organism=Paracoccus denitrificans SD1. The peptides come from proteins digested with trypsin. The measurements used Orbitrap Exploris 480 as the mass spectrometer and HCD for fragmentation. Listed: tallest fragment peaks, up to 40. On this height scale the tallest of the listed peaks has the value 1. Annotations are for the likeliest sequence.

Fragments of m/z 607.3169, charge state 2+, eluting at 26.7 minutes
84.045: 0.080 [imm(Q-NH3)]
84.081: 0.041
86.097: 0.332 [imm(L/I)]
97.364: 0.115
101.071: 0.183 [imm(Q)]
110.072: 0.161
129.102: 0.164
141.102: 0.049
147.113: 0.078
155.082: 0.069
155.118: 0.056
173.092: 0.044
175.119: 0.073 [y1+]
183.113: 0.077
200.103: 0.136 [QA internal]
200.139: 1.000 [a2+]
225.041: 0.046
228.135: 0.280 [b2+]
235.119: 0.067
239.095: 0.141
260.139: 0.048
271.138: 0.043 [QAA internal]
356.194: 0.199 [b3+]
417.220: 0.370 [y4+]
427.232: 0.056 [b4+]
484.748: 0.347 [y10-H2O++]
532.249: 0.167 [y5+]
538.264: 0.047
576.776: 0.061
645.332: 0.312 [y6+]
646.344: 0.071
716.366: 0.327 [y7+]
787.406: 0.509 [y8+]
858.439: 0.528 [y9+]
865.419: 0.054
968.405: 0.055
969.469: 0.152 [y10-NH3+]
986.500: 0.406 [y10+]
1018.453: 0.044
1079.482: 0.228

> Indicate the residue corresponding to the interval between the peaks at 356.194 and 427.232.
Measured gap 71.038 versus residue mass 71.037: a match to alanine (A).

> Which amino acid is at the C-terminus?
R, arginine.

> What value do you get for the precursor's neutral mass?
1212.619 Da; that is (m/z − 1.00728) times 2.

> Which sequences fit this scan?
NIQAAALDGQGR
Estimated confidence: secure, 99%

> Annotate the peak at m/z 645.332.
The peak at m/z 645.332 comes from y6+, that is, the last 6 residues (LDGQGR), charge 1+.

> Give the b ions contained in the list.
b2, b3 and b4.